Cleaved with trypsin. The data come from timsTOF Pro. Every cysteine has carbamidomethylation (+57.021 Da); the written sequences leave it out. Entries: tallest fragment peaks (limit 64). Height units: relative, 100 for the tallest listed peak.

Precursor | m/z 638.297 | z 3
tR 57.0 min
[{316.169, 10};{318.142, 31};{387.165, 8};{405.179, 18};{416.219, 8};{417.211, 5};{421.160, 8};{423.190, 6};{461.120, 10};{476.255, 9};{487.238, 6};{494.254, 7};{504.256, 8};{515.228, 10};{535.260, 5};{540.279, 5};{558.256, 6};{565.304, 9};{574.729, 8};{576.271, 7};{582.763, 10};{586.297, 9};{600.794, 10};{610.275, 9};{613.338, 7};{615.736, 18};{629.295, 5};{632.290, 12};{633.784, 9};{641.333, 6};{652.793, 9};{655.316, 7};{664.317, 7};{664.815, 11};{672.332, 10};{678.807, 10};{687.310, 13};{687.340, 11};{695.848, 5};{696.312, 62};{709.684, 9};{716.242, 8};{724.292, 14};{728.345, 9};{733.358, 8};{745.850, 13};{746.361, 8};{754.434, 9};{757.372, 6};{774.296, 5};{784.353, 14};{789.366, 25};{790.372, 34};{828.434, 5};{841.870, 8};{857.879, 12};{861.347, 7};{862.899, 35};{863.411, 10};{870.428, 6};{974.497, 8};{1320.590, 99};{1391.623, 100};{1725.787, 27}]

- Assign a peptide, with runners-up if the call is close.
  STFSVAGTSTLHDWEM[Oxidation]K - 99%

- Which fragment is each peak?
  318.142 b3-H2O, 405.179 b4-H2O, 423.190 b4, 586.297 b12-H2O++, 632.290 y10++, 664.317 y12-CH4SO++, 664.815 y12-CH4SO++ isotope, 687.310 y12-H2O++, 696.312 y12++, 724.292 y5, 733.358 b8-H2O, 745.850 b14++, 789.366 y14++, 861.347 y6, 862.899 y15++, 1320.590 y11, 1391.623 y12